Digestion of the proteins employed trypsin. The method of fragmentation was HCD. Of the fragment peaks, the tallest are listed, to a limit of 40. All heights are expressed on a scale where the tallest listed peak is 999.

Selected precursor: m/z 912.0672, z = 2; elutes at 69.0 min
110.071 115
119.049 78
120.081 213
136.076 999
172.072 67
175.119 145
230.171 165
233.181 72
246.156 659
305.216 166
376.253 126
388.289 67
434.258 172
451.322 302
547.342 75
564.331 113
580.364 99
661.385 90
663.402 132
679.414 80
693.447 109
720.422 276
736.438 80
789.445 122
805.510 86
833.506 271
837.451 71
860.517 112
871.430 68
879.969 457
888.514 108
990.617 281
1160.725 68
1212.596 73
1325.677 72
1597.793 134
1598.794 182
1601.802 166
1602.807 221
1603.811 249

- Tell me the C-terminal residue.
  K, that is, lysine.

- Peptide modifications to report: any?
  Yes, the peptide is modified: a TMTpro tag on the N-terminus and a TMTpro tag on K12.

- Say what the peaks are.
  * 451.322 = y1
* 580.364 = y2
* 693.447 = y3
* 990.617 = y6
* 1160.725 = y8
* 376.253 = b1
* 564.331 = b3
* 663.402 = b4
* 720.422 = b5
* 833.506 = b6
* 805.510 = a6
* 305.216 = intact tag

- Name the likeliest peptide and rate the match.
  #1 [TMTpro]-ASTVGLPTVLEK[TMTpro] (90%)

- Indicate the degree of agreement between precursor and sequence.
  Theory gives m/z 912.0603; the error is then +7.5 ppm.

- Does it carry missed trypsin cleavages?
  Zero missed sites.

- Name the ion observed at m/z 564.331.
  m/z 564.331 is assigned as b3, that is, the first 3 residues (AST), charge 1+.

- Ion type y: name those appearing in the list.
  y1, y2, y3, y6 and y8.